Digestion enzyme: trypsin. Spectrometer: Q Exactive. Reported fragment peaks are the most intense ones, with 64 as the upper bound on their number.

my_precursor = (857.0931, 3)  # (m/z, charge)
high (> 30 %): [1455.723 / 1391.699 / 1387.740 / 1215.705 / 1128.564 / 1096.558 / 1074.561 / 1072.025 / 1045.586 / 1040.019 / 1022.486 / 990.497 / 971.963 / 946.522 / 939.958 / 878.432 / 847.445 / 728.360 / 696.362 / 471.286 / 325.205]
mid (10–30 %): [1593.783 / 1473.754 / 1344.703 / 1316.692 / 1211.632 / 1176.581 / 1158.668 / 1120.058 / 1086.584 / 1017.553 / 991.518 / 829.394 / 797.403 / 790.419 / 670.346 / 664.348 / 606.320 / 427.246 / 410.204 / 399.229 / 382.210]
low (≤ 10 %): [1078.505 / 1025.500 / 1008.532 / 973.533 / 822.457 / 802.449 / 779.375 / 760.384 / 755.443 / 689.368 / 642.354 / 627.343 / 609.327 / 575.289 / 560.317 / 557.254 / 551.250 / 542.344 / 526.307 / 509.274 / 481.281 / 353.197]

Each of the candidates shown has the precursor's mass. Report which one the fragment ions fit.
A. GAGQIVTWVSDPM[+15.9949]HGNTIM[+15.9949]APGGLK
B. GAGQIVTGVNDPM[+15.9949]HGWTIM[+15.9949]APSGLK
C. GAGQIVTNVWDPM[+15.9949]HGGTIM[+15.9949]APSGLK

The answer is A.

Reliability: 99%
Assigned peaks:
410.204  b5-NH3
471.286  y5
509.274  y10++
526.307  b6
606.320  y12++
609.327  b7-H2O
627.343  b7
689.368  y7
696.362  y14-CH4SO++
728.360  y14++
802.449  y8
829.394  y16++
939.958  y18-CH4SO++
971.963  y18++
1017.553  y10
1022.486  y19++
1040.019  y20-CH4SO++
1072.025  y20++
1074.561  y11
1096.558  b11-H2O
1120.058  y21-NH3++
1128.564  y21++
1211.632  y12
1455.723  y14
1593.783  y16-CH4SO